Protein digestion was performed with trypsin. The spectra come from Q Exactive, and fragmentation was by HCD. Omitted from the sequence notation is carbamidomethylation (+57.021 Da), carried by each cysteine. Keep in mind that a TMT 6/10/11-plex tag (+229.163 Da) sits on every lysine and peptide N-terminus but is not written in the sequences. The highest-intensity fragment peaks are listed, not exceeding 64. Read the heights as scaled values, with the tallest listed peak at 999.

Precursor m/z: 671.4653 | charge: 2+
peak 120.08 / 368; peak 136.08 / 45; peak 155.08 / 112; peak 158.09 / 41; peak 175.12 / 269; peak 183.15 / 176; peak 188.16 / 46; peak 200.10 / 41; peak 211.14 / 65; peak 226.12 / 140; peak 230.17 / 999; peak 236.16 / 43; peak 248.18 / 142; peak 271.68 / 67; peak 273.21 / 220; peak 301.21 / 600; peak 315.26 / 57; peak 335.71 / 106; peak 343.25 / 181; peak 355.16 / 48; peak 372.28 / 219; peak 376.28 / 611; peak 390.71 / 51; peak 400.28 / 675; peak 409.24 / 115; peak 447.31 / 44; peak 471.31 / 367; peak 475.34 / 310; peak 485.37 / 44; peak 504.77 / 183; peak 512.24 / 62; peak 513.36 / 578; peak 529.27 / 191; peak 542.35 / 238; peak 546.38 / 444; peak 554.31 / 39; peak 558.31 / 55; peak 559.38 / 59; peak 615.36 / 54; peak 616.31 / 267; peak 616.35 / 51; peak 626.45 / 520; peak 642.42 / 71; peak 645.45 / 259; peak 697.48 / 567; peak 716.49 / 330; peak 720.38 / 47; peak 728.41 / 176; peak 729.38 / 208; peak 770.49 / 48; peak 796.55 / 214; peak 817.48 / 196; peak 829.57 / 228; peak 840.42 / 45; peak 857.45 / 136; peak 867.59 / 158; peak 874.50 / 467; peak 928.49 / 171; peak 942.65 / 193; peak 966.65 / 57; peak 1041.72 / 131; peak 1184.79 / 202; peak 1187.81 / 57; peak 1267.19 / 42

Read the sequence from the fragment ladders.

Precursor at m/z 671.4653 and 2+, hence neutral mass 1340.916 Da.

y series, read from the C-terminus, starting from water plus a proton (19.018):
y1 376.28: +357.26 = K(+229.16)
y2 475.34: +99.06 = V
y3 546.38: +71.04 = A
y4 645.45: +99.07 = V
y5 716.49: +71.04 = A
y6 829.57: +113.08 = L/I
y7 942.65: +113.08 = L/I
y8 1041.72: +99.07 = V
The whole peptide (MH+) lies 300.20 above the last y ion, matching A with the terminal +229.16

b ions read from the N-terminal end; the starting point is a proton (1.007):
b1 301.21: +300.20 = A with the terminal +229.16
b2 400.28: +99.07 = V
b3 513.36: +113.08 = L/I
b4 626.45: +113.09 = L/I
b5 697.48: +71.03 = A
b6 796.55: +99.07 = V
b7 867.59: +71.04 = A
b8 966.65: +99.06 = V
MH+ less water exceeds the last b ion by 357.26, corresponding to K(+229.16)

Matched to AVLLAVAVK, 1340.916 Da calc. Caveat: nothing in these steps tells L from I.

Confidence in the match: very strong
Peak identities: 230.17 is tag ion | 273.21 is a1 | 301.21 is b1 | 372.28 is a2 | 376.28 is y1 | 400.28 is b2 | 475.34 is y2 | 485.37 is a3 | 513.36 is b3 | 546.38 is y3 | 626.45 is b4 | 645.45 is y4 | 697.48 is b5 | 716.49 is y5 | 796.55 is b6 | 829.57 is y6 | 867.59 is b7 | 942.65 is y7 | 966.65 is b8 | 1041.72 is y8
Likely also present: IQAQFGPLAQLSPQER, charge 3, m/z 671.38; its peaks: 175.12 is y1 | 471.31 is b2 | 529.27 is y4 | 542.35 is b3 | 616.31 is y5 | 729.38 is y6 | 817.48 is b5 | 857.45 is y7 | 874.50 is b6 | 928.49 is y8